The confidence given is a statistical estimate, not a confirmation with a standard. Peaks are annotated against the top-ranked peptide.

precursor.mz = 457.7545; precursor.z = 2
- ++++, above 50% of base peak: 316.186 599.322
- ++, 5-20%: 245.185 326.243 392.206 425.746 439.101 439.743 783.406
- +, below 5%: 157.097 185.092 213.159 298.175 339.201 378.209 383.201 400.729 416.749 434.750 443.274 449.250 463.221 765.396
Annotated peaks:
  316.186 y3
  463.221 y4
  339.201 b3
  599.322 b5
  783.406 b7
  298.175 y3-H2O
  765.396 b7-H2O
  157.097 int(PS-CO)
  185.092 int(PS)
Assignment: IPQIM(ox)PSI
Assignment confidence: 99%
Modifications: oxidation on M5
Calculated mass: 913.4943 Da
Error: +0.2 ppm
Bonds covered: 4 of 7
Protein's organism: Homo sapiens
Neutral mass: 913.494 Da
Residues whose order the peaks leave open: I1-Q3, P6-S7

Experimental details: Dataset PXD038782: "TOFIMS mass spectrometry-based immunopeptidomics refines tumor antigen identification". Sample source (organism): Homo sapiens. The sample: extract: HLA ligand immunoaffinity purification; method: Orbitrap Fusion Lumos DDA. These peptides were analyzed without prior protease digestion. Fragmentation by CID.